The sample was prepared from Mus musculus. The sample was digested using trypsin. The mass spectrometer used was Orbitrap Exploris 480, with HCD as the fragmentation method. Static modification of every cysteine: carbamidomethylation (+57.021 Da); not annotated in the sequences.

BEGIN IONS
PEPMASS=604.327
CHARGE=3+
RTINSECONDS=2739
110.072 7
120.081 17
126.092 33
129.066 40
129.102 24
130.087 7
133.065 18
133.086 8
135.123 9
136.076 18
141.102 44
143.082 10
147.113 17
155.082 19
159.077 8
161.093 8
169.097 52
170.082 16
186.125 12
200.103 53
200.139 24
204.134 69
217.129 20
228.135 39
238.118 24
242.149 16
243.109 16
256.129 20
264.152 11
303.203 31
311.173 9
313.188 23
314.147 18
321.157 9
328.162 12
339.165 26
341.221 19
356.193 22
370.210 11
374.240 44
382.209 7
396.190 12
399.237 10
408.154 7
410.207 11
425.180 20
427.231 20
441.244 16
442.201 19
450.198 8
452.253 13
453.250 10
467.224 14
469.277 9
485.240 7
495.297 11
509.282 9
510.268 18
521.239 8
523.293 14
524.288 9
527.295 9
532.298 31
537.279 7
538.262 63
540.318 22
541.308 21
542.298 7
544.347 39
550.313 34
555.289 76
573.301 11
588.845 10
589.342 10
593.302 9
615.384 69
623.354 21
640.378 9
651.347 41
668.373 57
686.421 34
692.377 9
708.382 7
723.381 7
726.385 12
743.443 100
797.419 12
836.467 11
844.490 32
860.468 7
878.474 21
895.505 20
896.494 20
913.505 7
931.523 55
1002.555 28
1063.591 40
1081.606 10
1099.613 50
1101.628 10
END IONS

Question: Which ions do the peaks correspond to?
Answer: 147.113 -> y1 +K, 204.134 -> y2 +G, 303.203 -> y3 +V, 374.240 -> y4 +A, 129.066 -> b2 +GA, 200.103 -> b3 +A, 328.162 -> b4 +Q, 442.201 -> b5 +N, 555.289 -> b6 +I, 668.373 -> b7 +I, 836.467 -> b9 +PA, 129.102 -> y1-H2O, 130.087 -> y1-NH3, 186.125 -> y2-H2O, 425.180 -> b5-NH3, 537.279 -> b6-H2O, 538.262 -> b6-NH3, 651.347 -> b7-NH3, 527.295 -> a6, 640.378 -> a7, 228.135 -> int. AVG, 238.118 -> int. PAS-H2O, 256.129 -> int. PAS, 314.147 -> int. AQN, 341.221 -> int. NII, 356.193 -> int. QNI, 427.231 -> int. AQNI, 469.277 -> int. QNII

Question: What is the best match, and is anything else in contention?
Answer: GAAQNIIPASTGAAK[Malonyl]AVGK (confidence 0.99)

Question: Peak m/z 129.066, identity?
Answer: m/z 129.066 is identified as b2, representing the first 2 residues (GA), charge 1+.

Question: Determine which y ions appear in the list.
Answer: y1, y2, y3 and y4.

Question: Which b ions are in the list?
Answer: b2, b3, b4, b5, b6, b7 and b9.

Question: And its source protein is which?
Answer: Glyceraldehyde-3-phosphate dehydrogenase (Gapdh, P16858), residues 199 to 217 (not unique: other genes encoding it, 5).